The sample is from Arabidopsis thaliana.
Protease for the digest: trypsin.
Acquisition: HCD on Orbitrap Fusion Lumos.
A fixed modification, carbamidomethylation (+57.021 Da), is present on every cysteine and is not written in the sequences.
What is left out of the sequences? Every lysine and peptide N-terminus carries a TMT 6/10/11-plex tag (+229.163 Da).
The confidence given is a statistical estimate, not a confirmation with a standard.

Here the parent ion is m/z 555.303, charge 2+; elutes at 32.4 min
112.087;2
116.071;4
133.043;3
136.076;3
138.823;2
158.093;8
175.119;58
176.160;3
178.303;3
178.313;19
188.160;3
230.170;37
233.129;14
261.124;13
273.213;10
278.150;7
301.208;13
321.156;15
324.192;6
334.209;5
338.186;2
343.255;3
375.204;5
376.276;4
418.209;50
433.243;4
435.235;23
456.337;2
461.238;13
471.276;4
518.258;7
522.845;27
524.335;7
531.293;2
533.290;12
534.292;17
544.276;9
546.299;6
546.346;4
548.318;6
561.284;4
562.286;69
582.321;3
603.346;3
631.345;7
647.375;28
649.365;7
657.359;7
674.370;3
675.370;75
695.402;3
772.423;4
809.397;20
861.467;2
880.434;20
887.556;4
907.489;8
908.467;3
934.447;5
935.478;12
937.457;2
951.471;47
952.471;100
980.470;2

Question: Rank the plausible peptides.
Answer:
* ACTIPYR: 0.99

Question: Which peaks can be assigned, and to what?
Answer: 175.119 [y1], 338.186 [y2], 435.235 [y3], 548.318 [y4], 649.365 [y5], 809.397 [y6], 301.208 [b1], 461.238 [b2], 562.286 [b3], 675.370 [b4], 772.423 [b5], 935.478 [b6], 158.093 [y1-NH3], 321.156 [y2-NH3], 418.209 [y3-NH3], 531.293 [y4-NH3], 544.276 [b3-H2O], 657.359 [b4-H2O], 273.213 [a1], 433.243 [a2], 534.292 [a3], 647.375 [a4], 907.489 [a6], 546.299 [precursor-H2O++], 233.129 [int(PY-CO)], 261.124 [int(PY)], 112.087 [R-NH3 immonium], 133.043 [C(cam) immonium], 136.076 [Y immonium], 230.170 [tag ion]

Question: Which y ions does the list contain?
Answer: y1, y2, y3, y4, y5 and y6.

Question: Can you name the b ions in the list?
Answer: b1, b2, b3, b4, b5 and b6.

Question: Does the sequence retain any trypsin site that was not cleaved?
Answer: The peptide contains none.

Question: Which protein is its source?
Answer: Damage-control phosphatase At2g17340 (At2g17340, Q949P3), residues 23 to 29 (not unique: other genes encoding it, 11).